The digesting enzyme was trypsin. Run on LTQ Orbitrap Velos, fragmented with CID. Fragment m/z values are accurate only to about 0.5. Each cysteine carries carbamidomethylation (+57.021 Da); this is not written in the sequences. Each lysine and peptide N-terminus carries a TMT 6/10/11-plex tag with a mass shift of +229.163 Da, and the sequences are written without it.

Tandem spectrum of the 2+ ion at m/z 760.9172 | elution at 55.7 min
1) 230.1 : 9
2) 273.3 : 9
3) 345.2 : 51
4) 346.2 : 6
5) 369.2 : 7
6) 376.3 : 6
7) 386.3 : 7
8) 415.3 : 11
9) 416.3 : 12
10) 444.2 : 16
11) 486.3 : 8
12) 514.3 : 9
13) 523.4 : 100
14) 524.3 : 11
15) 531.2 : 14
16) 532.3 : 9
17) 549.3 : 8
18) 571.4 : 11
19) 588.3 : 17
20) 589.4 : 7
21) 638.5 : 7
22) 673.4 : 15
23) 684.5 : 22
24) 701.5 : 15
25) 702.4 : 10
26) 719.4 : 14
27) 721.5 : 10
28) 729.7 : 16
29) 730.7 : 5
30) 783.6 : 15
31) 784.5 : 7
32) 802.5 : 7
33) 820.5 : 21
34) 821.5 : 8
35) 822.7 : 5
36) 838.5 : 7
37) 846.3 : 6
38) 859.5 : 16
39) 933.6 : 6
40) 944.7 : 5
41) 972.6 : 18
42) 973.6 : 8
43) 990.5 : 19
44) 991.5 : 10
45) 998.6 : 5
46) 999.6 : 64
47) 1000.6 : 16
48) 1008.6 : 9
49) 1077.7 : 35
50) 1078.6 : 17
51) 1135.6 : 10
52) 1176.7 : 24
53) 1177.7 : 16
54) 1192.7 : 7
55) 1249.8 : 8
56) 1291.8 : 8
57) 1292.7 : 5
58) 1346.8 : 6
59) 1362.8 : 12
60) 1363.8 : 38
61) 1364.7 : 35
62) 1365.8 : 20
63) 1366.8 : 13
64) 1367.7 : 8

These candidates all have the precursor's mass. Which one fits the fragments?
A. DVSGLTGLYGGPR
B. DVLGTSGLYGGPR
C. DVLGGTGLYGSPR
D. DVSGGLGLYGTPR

DVSGLTGLYGGPR, choice A. Matched b and y ions: 20 for A, 15 for B, 9 for C and 10 for D.

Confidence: secure, 99%
Marked peaks:
ion	m/z
b1	345.2
y4-NH3	369.2
y4	386.3
a2	416.3
b2	444.2
b3-NH3	514.3
b3	531.2
y5	549.3
b4-NH3	571.4
b4	588.3
b4 13C	589.4
a5	673.4
b5	701.5
y7	719.4
b6	802.5
y8	820.5
y8 13C	821.5
b7	859.5
y9	933.6
b8	972.6
b8 13C	973.6
y10	990.5
y10 13C	991.5
y11	1077.7
y11 13C	1078.6
b9	1135.6
y12	1176.7
y12 13C	1177.7
b10	1192.7
b11	1249.8
b12	1346.8